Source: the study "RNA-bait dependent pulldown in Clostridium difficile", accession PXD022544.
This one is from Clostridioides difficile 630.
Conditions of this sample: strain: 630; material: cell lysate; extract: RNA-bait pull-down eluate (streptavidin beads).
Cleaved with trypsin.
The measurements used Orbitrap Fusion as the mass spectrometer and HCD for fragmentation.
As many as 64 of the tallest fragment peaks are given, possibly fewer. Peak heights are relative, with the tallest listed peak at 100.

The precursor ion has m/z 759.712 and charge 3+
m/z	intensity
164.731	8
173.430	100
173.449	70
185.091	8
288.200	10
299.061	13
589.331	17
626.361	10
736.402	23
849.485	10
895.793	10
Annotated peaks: y2 (288.200), y5 (589.331), y6 (736.402), y7 (849.485)
Match: QSKNPNM(+15.99)PTGDIEIFATELR (confidence 60%)